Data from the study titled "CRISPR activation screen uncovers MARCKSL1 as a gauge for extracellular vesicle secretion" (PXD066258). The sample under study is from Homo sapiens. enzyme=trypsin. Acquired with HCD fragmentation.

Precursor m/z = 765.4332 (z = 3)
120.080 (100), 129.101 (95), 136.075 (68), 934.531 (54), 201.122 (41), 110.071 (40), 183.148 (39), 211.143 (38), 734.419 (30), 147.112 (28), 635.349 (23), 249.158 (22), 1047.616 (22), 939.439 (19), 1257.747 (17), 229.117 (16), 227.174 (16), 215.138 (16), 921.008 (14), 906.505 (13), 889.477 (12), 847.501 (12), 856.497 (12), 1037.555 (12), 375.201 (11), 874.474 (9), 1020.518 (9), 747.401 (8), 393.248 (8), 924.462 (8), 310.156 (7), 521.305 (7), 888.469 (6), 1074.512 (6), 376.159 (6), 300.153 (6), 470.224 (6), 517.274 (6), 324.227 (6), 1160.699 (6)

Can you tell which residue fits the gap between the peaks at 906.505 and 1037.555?
The residue mass of methionine (M) is 131.040, which matches the gap of 131.050.

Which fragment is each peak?
120.080 → imm. F
129.101 → y(1)-H2O
136.075 → imm. Y
934.531 → y(8)
201.122 → int IS
183.148 → int PL-CO
211.143 → int PL
734.419 → y(6)
147.112 → y(1)
635.349 → y(5)
249.158 → a(2)
1047.616 → y(9)
1257.747 → y(11)
227.174 → int LL
906.505 → b(8)
889.477 → b(8)-NH3
847.501 → y(7)
1037.555 → b(9)
375.201 → int LNF
1020.518 → b(9)-NH3
747.401 → b(6)-NH3
521.305 → y(4)
376.159 → int NNF
324.227 → int PLI
1160.699 → y(10)

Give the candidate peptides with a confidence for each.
{"YLLNFIAAMPLISLVNNFLK": 0.99}

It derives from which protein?
ATP-binding cassette sub-family D member 3 (ABCD3, P28288), residues 125 to 144.

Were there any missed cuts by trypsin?
There are none.

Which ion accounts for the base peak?
The identity of the m/z 120.080 peak is imm. F: the immonium ion of phenylalanine.

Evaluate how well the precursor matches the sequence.
Theory gives m/z 765.4376; the error is then -5.7 ppm.